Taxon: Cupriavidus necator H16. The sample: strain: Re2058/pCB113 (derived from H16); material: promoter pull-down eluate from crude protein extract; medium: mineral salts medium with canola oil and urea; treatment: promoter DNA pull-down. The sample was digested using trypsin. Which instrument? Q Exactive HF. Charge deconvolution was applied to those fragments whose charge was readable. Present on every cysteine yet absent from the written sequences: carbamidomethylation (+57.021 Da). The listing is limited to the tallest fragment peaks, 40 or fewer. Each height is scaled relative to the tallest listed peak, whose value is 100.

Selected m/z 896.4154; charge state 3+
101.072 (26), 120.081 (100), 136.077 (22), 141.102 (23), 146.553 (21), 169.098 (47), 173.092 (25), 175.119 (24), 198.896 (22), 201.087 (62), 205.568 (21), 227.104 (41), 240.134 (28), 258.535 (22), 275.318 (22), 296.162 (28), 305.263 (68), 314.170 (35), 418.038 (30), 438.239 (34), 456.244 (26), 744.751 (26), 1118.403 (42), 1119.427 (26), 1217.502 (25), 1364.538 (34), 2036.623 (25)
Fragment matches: 101.072 [imm(Q)], 120.081 [imm(F)], 136.077 [imm(Y)], 141.102 [int AP-CO], 169.098 [int AP], 173.092 [a2], 175.119 [y1], 201.087 [b2], 227.104 [int PE], 240.134 [int AAP], 296.162 [b3-H2O], 314.170 [b3], 438.239 [b5-H2O], 456.244 [b5], 1118.403 [y8], 1217.502 [y9], 1364.538 [y10]
Rank 1: EALAAAPEIEQVTFVCFDDENYR [90%]
PTMs: only the fixed ones; Share of listed intensity explained: 69%; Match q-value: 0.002; Neutral mass: 2686.224 Da; Order taken from the database: E1-A2, A6-T13, C16-Y22